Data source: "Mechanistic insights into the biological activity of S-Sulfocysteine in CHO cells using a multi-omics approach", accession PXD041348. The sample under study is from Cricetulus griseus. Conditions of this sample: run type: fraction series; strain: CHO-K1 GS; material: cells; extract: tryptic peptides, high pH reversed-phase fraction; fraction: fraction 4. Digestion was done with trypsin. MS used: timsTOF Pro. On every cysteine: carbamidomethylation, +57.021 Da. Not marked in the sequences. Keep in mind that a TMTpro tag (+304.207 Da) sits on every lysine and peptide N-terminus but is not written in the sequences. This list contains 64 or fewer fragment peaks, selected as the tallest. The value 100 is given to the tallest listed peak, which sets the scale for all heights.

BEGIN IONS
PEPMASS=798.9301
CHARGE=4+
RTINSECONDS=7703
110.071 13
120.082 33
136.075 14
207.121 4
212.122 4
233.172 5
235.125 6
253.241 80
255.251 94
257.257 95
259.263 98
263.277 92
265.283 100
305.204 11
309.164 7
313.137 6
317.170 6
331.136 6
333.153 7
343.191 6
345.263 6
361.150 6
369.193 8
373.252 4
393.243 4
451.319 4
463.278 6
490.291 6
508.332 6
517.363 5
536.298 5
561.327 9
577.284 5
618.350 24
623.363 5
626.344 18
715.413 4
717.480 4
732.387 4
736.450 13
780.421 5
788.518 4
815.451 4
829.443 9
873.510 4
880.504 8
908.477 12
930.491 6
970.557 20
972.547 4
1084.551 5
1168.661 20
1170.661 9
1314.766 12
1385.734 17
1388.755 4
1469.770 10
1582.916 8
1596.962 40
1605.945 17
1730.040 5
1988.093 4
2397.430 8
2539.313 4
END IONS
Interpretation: ANAGPNTNGSQFFITTVPTPHLDGK (very high, 99%)
Modifications: only the fixed ones | Elemental formula: C130[13C]14H224N34[15N]4O43 | Intensity explained: 20% | Observed mass: 3191.691 Da | Order not fixed by the main ion series: A1-N2, N8-Q11, I14-V17
Fragment annotation:
- 451.319: y1
- 508.332: y2
- 623.363: y3
- 736.450: y4
- 873.510: y5
- 970.557: y6
- 536.298: y7^2
- 1168.661: y8
- 1582.916: y12
- 626.344: y14^3
- 490.291: b2
- 561.327: b3
- 618.350: b4
- 715.413: b5
- 829.443: b6
- 930.491: b7
- 1988.093: y15-NH3
- 110.071: H immonium
- 120.082: F immonium